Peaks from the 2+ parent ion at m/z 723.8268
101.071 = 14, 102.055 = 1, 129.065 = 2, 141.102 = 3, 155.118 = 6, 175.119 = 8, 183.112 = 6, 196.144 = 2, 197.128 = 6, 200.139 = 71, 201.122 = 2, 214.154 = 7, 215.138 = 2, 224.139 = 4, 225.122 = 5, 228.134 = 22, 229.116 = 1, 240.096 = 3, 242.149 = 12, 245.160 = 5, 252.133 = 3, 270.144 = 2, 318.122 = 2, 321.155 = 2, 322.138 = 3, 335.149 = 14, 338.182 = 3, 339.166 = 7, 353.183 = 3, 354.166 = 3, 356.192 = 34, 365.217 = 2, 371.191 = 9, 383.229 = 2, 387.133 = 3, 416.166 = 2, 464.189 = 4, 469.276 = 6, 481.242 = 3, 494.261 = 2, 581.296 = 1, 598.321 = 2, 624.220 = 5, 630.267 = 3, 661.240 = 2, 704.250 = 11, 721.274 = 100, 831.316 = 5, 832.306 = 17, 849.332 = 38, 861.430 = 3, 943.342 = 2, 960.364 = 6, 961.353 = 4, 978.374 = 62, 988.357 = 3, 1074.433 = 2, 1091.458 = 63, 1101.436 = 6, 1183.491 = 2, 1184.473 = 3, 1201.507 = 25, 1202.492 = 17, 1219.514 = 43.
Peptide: NIQLEQPC[Carbamidomethyl]EC[Carbamidomethyl]R
Confidence: high
PTMs: carbamidomethylation on C8 and carbamidomethylation on C10
Precursor error: -0.1 ppm
Cleavages seen: 9 of 10
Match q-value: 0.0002
Observed mass: 1445.639 Da
Residues the ladder does not order: N1-I2
Peak annotations: y5 = 721.274, a2 = 200.139, y8 = 1091.458, y7 = 978.374, y9 = 1219.514, y6 = 849.332, b3 = 356.192, y9-H2O = 1201.507, b2 = 228.134, y6-NH3 = 832.306, y9-NH3 = 1202.492, imm Q = 101.071, y2 = 335.149, int(IQ) = 242.149, y5-NH3 = 704.250, int(QLE) = 371.191, y1 = 175.119, int(IQ-CO) = 214.154, b3-NH3 = 339.166, b4 = 469.276, y7-H2O = 960.364, y4 = 624.220, y6-H2O = 831.316, y3 = 464.189, y7-NH3 = 961.353, int(QLE-H2O) = 353.183, int(PC[Carbamidomethyl]E) = 387.133, b3-H2O = 338.182, b5 = 598.321, y8-NH3 = 1074.433, y2-NH3 = 318.122, y6-H2O^2 = 416.166, imm E = 102.055, b5-NH3 = 581.296

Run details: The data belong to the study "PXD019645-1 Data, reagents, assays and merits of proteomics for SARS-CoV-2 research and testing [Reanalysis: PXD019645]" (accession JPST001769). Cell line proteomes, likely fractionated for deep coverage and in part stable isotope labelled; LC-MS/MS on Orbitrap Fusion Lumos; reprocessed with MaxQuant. The digest was prepared with trypsin. Spectra from Orbitrap Fusion Lumos.